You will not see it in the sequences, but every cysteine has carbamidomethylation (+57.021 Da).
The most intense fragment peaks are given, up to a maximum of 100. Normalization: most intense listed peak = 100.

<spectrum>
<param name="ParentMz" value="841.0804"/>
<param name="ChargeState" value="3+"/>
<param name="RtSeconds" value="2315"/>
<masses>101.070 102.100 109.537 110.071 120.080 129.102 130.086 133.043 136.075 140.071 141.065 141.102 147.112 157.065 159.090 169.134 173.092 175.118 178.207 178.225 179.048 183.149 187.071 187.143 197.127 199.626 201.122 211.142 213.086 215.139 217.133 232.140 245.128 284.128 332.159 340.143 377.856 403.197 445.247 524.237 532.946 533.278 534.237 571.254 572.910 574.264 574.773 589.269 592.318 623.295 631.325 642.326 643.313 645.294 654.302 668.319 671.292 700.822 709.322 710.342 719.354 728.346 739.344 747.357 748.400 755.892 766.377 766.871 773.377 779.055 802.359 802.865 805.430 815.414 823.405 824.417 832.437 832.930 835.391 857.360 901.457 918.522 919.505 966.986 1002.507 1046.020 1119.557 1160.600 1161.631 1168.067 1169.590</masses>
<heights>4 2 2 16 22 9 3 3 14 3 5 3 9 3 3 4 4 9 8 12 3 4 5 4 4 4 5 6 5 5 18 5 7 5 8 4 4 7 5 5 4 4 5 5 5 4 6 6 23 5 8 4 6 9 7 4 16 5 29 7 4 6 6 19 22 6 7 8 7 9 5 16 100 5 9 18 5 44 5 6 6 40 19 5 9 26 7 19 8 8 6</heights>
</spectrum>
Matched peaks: y1 +R = 175.118, y2 +G = 232.140, y4 +VN = 445.247, y5 +F = 592.318, y7 +GV = 748.400, y8 +G = 805.430, y9 +L = 918.522, y11 +NQ = 1160.600, y15(2+) = 755.892, y17(2+) +PG = 832.930, y18(2+) +H = 901.457, y19(2+) +M = 966.986, y20(2+) +A = 1002.507, y21(2+) +S = 1046.020, y22(2+) +F = 1119.557, y23(2+) +P = 1168.067, y23(3+) = 779.055, b2 +AD = 187.071, b3 +P = 284.128, b6 +FSA = 589.269, b8 +MH = 857.360, b16(2+) = 802.359, y17-17(2+) = 824.417, b6-18 = 571.254, p-17(3+) = 835.391, internal DP = 213.086, internal PF-28 = 217.133, internal PF = 245.128, internal PFS = 332.159, internal AMH = 340.143, internal PFSA = 403.197, internal PFSAM = 534.237, internal PFSAMH = 671.292, imm. Q = 101.070, imm. H = 110.071, imm. F = 120.080
Putative peptide: ADPFSAMHPGHGGVNQLGGVFVNGR
Match confidence: 0.99
Also possible: nothing close
Mods: none; Elemental formula: C110H165N35O32S; Mass error: +4.5 ppm; Explained intensity: 58%; Backbone bonds with an ion: 16 of 24

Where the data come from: Sample conditions: run type: standard; material: synthetic tryptic peptide pool. The spectra come from Orbitrap Fusion ETD, and fragmentation was by HCD. Material: synthetic peptides.